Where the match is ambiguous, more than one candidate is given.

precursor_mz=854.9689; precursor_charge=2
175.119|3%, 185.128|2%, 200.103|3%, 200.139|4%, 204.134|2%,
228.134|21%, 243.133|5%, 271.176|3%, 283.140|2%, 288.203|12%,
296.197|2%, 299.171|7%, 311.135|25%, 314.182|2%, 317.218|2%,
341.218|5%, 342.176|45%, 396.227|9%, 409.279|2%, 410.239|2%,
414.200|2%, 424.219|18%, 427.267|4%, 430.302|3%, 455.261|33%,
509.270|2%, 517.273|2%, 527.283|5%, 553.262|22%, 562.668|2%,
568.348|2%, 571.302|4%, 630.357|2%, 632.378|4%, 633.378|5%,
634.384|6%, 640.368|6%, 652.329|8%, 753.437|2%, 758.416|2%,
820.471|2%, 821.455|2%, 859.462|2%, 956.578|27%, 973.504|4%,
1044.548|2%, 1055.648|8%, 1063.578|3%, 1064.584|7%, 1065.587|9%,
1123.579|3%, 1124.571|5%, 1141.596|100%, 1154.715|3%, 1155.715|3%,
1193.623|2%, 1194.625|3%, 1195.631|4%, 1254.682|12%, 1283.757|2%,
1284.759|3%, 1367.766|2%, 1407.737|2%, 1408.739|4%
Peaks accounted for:
175.119,y1 +R
288.203,y2 +I
517.273,y4 +ND
630.357,y5 +I
758.416,y6 +Q
859.462,y7 +T
973.504,y8 +N
1044.548,y9 +A
1141.596,y10 +P
571.302,y10(2+)
1254.682,y11 +L
1367.766,y12 +L
228.134,b2 +(+43.01)-AL
342.176,b3 +N
455.261,b4 +L
568.348,b5 +L
271.176,y2-NH3
1123.579,y10-H2O
1124.571,y10-NH3
200.139,a2
314.182,a3
427.267,a4
283.140,int. PAN
341.218,int. LNL
396.227,int. LPAN
What it could be:
  (+43.01)-ALNLLPANTQINDIR: 0.99
Modified residues: carbamylation on the N-terminus; Elemental formula: C73H125N23O24; Explained intensity: 56%; Species: Homo sapiens; Neutral mass: 1707.923 Da; Order not fixed by the main ion series: A1-L2, N12-D13

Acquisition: Biological source: Homo sapiens. The sample: strain: NB4; material: cells; medium: RPMI-1640; method: label-free nanoLC-MS/MS, Q Exactive, Top10 HCD. Peptides were generated by digestion with trypsin. Fragmented by HCD.